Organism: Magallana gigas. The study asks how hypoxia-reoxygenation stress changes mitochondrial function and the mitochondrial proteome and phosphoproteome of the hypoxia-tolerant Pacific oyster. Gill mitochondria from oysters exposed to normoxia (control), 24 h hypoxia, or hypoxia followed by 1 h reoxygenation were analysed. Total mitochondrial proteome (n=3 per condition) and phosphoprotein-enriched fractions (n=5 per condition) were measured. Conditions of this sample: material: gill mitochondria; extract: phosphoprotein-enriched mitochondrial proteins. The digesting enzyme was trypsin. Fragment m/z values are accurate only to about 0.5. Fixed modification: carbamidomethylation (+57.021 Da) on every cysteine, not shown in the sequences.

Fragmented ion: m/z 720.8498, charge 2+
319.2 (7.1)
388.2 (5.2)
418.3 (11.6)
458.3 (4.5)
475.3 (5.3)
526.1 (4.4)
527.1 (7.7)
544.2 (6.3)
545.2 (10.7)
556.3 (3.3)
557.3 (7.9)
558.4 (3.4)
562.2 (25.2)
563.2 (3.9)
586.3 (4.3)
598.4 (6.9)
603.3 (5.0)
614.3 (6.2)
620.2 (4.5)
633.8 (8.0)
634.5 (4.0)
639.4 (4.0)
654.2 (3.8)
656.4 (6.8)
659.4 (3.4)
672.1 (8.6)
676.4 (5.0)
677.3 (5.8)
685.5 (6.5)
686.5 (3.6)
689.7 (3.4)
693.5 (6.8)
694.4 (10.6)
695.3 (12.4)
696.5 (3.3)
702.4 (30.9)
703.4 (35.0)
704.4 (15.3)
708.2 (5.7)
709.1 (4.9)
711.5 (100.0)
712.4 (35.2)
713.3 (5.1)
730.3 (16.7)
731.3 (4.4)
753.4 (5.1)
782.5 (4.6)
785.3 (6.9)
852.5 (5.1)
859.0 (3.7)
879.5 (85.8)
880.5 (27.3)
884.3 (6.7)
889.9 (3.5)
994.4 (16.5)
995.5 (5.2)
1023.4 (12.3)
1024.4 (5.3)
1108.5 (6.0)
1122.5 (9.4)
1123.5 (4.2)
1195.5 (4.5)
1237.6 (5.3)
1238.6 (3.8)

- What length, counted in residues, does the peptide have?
  The peptide is 15 residues long.

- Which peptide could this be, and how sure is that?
  SSASNDPAPPVVDGK
Assignment confidence: 99%

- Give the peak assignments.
  319.2 (y3), 418.3 (y4), 544.2 (b6-18), 545.2 (b6-17), 562.2 (b6), 563.2 (b6 13C), 614.3 (y6), 659.4 (b7), 693.5 (y7-18), 694.4 (y7-17), 711.5 (y7), 712.4 (y7 13C), 730.3 (b8), 731.3 (b8 13C), 782.5 (y8), 879.5 (y9), 880.5 (y9 13C), 994.4 (y10), 1023.4 (b11), 1024.4 (b11 13C), 1108.5 (y11), 1122.5 (b12), 1123.5 (b12 13C), 1195.5 (y12), 1237.6 (b13), 1238.6 (b13 13C)

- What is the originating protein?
  Laccase-2 (CGI_10014282, K1Q8Q1), residues 486 to 500; it is shared, with other genes numbering 6.

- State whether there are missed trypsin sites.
  Missed sites: 0.